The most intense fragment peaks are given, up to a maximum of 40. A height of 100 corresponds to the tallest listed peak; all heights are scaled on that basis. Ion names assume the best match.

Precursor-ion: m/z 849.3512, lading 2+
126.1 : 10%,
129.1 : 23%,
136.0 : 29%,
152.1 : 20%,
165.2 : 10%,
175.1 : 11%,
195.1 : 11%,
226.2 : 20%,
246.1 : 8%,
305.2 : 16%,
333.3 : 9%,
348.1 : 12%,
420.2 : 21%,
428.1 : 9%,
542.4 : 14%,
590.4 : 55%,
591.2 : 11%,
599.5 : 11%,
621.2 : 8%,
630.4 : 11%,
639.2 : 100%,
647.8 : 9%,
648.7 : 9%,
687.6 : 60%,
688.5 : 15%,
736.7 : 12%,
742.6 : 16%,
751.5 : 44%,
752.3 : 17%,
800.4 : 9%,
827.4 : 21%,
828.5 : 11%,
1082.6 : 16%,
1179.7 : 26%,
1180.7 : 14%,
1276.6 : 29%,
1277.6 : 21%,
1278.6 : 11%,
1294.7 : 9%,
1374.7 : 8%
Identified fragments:
175.1  y1
226.2  b2
246.1  y2
305.2  b3-H2O
333.3  y3
420.2  y4 or b4
542.4  y11-H3PO4^2
639.2  y13-H3PO4^2
687.6  y14-H3PO4^2
736.7  y14^2 or y15-H3PO4^2
800.4  precursor-H3PO4^2
1374.7  y14-H3PO4
ID: KPPPPAS(ph)PGSS(ph)DSSAR
Chance of being right: 0.40
Next best: KPPPPAS(ph)PGS(ph)SDSSAR, probability 0.25; KPPPPASPGS(ph)S(ph)DSSAR, probability 0.15; KPPPPAS(ph)PGSSDS(ph)SAR, probability 0.05
Source protein: Microtubule-associated protein 1S (Map1s, Q8C052) | Protein positions: 678-693 | Neutral mass: 1696.688 Da

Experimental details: The origin of the sample is Mus musculus. The mass spectrometer used for acquisition was Orbitrap Fusion Lumos. Fragment tolerance: 0.5 m/z.